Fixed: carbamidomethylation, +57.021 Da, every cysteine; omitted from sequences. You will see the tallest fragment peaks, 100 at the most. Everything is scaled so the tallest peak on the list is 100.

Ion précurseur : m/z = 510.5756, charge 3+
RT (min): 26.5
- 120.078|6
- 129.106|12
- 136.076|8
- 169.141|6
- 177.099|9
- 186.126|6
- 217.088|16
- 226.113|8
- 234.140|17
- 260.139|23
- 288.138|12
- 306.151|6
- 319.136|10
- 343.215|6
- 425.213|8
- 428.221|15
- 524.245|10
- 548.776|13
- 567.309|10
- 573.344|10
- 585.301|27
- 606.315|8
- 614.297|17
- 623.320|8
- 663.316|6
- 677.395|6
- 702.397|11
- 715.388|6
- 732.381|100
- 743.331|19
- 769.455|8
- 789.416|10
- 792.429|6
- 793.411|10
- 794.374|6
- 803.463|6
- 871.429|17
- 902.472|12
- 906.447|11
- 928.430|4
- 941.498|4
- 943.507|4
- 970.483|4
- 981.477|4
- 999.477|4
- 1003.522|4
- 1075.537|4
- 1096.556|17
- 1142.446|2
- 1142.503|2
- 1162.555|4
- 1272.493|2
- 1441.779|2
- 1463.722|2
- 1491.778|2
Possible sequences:
#1 GFNDPQKEEYFR	0.90
PTMs: none | Molecular formula: C69H96N18O22 | Calculated monoisotopic mass: 1528.6947 Da | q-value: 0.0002
Annotation: 743.331 y5, 1096.556 y8, 871.429 y6, 614.297 y4, 548.776 y8++, 319.136 b3, 177.099 a2, 136.076 immonium Y, 663.316 y10++, 120.078 immonium F, 981.477 y7-H2O, 999.477 y7

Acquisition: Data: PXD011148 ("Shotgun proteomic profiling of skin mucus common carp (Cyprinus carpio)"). Sample from Cyprinus carpio. Conditions of this sample: material: skin mucus; treatment: non-exposed control; group: non-exposed control. Peptides were generated by digestion with trypsin. Instrument for these spectra: TripleTOF 5600.